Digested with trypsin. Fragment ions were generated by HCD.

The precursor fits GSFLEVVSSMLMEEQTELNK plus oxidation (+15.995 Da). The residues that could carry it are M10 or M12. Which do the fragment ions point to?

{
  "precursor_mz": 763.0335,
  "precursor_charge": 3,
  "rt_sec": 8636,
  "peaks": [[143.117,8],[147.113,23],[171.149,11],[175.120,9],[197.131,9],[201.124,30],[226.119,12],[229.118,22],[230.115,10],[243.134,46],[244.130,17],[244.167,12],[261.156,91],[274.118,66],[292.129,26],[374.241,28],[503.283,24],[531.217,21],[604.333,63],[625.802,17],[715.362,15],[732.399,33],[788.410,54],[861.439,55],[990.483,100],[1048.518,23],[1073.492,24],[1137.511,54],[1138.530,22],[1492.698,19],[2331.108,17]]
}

M12 carries the modification: GSFLEVVSSMLM[Oxidation]EEQTELNK. Fits M12, not M10: y10++ at 625.802 and y9+ at 1137.511.

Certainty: 99%
Peak assignments: y1+ 147.113, y2+ 261.156, y3+ 374.241, y4+ 503.283, y5+ 604.333, y7+ 861.439, y8+ 990.483, y9+ 1137.511, y10++ 625.802, b3+ 292.129, b7+ 732.399, y2-NH3+ 244.130, y6-NH3+ 715.362, b3-H2O+ 274.118, internal EV-CO 201.124, internal EV 229.118, internal QT 230.115, internal LE 243.134